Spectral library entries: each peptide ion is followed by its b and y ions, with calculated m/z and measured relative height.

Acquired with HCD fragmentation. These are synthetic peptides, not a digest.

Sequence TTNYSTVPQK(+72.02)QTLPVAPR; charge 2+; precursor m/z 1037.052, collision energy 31
175.119 46 y1
203.103 20 b2
272.172 135 y2
317.146 78 b3
343.209 86 y3
442.277 5 y4
480.209 104 b4
539.330 390 y5
567.241 31 b5
605.351 5 y10²⁺
652.414 19 y6
653.878 100 y11²⁺
668.289 24 b6
703.412 17 y12²⁺
753.462 31 y7
767.357 51 b7
816.417 3 b14²⁺
864.410 9 b8
878.983 3 y15²⁺
881.520 46 y8
992.468 4 b9
1081.636 27 y9
1192.584 4 b10
1209.695 22 y10
1306.748 999 y11
1320.643 9 b11
1405.816 30 y12
1506.864 36 y13
1593.896 51 y14
1730.896 2 b15

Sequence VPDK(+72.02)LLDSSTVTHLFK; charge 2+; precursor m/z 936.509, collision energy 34
147.113 343 y1
197.128 209 b2
294.181 298 y2
312.155 259 b3
407.265 284 y3
512.271 706 b4
544.324 468 y4
625.356 395 b5
645.372 524 y5
664.851 73 b12²⁺
733.380 139 b13²⁺
738.440 110 b6
744.440 82 y6
780.935 34 y13²⁺
789.922 90 b14²⁺
845.488 120 y7
853.467 188 b7
863.457 33 b15²⁺
886.975 278 y15²⁺
932.520 191 y8
1019.552 569 y9
1128.578 38 b10
1134.579 919 y10
1227.647 26 b11
1247.663 999 y11
1328.694 33 b12
1360.747 506 y12
1465.753 66 b13
1560.863 99 y13
1675.890 170 y14

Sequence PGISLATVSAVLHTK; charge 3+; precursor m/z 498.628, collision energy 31
147.113 360 y1
155.081 671 b2
248.160 172 y2
268.166 210 b3
334.708 82 y6²⁺
378.224 214 y7²⁺
385.219 821 y3
427.758 235 y8²⁺
539.319 421 b6
597.372 255 y5
640.366 329 b7
668.409 376 y6
739.435 76 b8
755.441 999 y7
826.467 11 b9
897.504 87 b10
955.557 88 y9
1026.594 47 y10

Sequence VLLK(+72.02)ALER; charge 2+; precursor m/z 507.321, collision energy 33
175.119 216 y1
213.160 329 b2
304.162 61 y2
326.244 20 b3
344.703 48 y5²⁺
401.245 139 y6²⁺
417.246 91 y3
457.787 23 y7²⁺
488.283 477 y4
526.360 15 b4
597.397 5 b5
688.399 639 y5
801.483 999 y6
914.567 189 y7

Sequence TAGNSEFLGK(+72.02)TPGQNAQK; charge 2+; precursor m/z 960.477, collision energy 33
147.113 47 y1
173.092 79 b2
230.114 37 b3
275.171 38 y2
344.156 37 b4
346.208 55 y3
431.188 37 b5
460.251 110 y4
560.231 27 b6
588.310 28 y5
645.331 82 y6
707.299 22 b7
742.384 999 y7
843.432 414 y8
1043.548 73 y9
1100.569 551 y10
1213.654 170 y11
1360.722 119 y12
1489.765 35 y13
1576.797 29 y14

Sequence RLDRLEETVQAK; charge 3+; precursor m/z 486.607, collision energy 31
147.113 718 y1
218.150 273 y2
271.164 138 b4²⁺
346.208 43 y3
385.219 138 b3
392.227 17 b6²⁺
445.277 20 y4
456.749 59 b7²⁺
507.272 310 b8²⁺
537.301 23 y9²⁺
546.325 65 y5
556.807 642 b9²⁺
594.815 3 y10²⁺
620.836 999 b10²⁺
651.357 10 y11²⁺
654.405 10 b5
656.354 288 b11²⁺
675.367 51 y6
804.410 31 y7
1112.606 29 b9
1240.664 7 b10

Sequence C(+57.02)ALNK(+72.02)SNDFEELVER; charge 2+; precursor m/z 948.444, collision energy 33
175.119 225 y1
304.162 285 y2
403.230 233 y3
516.314 192 y4
645.357 176 y5
774.399 163 y6
776.368 32 y12²⁺
921.468 241 y7
1036.495 177 y8
1150.537 394 y9
1237.570 999 y10
1251.531 25 b10
1437.686 143 y11
1592.726 26 b13

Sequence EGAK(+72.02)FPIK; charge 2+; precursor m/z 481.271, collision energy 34
147.113 567 y1
187.071 89 b2
260.197 171 y2
352.721 26 y5²⁺
357.250 999 y3
458.225 18 b4
504.318 815 y4
605.293 28 b5
704.434 212 y5
775.471 84 y6
832.493 84 y7

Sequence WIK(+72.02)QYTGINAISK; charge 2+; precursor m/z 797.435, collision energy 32
147.113 258 y1
234.145 732 y2
300.171 430 b2
347.229 168 y3
418.266 105 y4
500.287 743 b3
531.785 23 b8²⁺
532.309 340 y5
624.325 17 b10²⁺
628.345 158 b4
645.393 85 y6
647.854 111 y11²⁺
702.414 443 y7
724.383 4 b12²⁺
791.409 55 b5
803.462 697 y8
892.456 80 b6
949.478 113 b7
966.525 999 y9
1062.562 90 b8
1094.584 596 y10
1176.605 10 b9
1247.642 21 b10
1294.700 667 y11
1407.784 69 y12

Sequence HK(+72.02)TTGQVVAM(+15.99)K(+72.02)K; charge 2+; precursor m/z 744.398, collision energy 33
147.113 70 y1
338.182 999 b2
347.229 270 y2
363.182 13 b6²⁺
412.717 38 b7²⁺
439.230 91 b3
462.251 55 b8²⁺
494.264 155 y3
497.769 28 b9²⁺
540.278 34 b4
565.301 256 y4
597.299 35 b5
664.370 128 y5
675.869 24 y11²⁺
725.358 137 b6
763.438 63 y6
824.426 213 b7
891.497 20 y7
923.495 178 b8
948.518 81 y8
994.532 122 b9
1049.566 125 y9
1141.567 65 b10
1150.614 412 y10
1341.683 17 b11
1350.730 120 y11

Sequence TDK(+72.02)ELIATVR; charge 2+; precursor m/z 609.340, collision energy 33
175.119 221 y1
217.082 119 b2
274.187 64 y2
330.166 214 b5²⁺
375.235 173 y3
417.198 346 b3
446.272 615 y4
501.303 109 y8²⁺
546.241 190 b4
559.356 691 y5
659.325 108 b5
672.440 964 y6
772.409 12 b6
801.483 999 y7
1001.599 372 y8
1116.626 59 y9

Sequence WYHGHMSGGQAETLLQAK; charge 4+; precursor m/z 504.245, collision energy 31
147.113 289 y1
218.150 336 y2
230.150 89 y4²⁺
244.108 39 b3²⁺
272.619 7 b4²⁺
286.692 62 y5²⁺
319.466 14 b8³⁺
337.216 27 y6²⁺
341.148 104 b5²⁺
346.208 303 y3
350.150 118 b2
406.668 51 b6²⁺
450.185 40 b7²⁺
459.293 999 y4
478.695 72 b8²⁺
481.535 51 b13³⁺
507.206 374 b9²⁺
544.230 12 b4
571.235 977 b10²⁺
572.377 618 y5
606.754 351 b11²⁺
671.275 128 b12²⁺
673.424 598 y6
681.289 186 b5
721.799 58 b13²⁺
802.467 89 y7
812.330 76 b6
899.362 30 b7
934.431 5 b17²⁺
956.383 22 b8
1013.405 109 b9
1141.463 68 b10
1212.500 9 b11